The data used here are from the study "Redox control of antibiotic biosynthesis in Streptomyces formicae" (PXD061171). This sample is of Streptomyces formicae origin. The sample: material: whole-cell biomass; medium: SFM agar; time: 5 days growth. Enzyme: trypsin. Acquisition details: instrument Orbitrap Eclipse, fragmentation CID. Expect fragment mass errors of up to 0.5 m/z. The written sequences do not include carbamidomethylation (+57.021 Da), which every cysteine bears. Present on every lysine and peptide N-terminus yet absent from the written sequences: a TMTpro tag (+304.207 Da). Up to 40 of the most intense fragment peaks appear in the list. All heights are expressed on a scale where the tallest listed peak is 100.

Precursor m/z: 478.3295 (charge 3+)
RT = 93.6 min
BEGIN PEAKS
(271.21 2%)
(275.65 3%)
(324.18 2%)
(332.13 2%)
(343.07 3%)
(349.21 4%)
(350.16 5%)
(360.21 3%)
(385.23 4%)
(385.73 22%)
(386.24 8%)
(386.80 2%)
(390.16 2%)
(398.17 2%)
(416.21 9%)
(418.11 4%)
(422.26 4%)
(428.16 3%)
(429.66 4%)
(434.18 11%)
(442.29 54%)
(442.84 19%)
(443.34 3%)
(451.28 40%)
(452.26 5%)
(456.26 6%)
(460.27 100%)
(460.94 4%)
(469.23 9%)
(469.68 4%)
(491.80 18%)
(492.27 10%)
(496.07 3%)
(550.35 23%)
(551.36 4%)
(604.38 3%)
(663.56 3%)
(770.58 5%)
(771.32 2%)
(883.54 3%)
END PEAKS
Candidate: PLALALVK
Chance of being right: 90%
Alternatives: PIALALVK (prob. 5%)
Formula: C56[13C]14H123N11[15N]4O15; Calculated monoisotopic mass: 1431.9674 Da; Cleavages seen: 5 of 7
Assignments, assuming the first:
| m/z | ion |
|---|---|
| 350.16 | b4(2+) |
| 385.73 | b5(2+) |
| 434.18 | y1-17 |
| 442.29 | b6(2+) |
| 451.28 | y1 |
| 452.26 | y1 iso1 |
| 460.27 | y6(2+) |
| 491.80 | b7(2+) |
| 550.35 | y2 |
| 551.36 | y2 iso1 |
| 663.56 | y3 |
| 770.58 | b5 |
| 883.54 | b6 |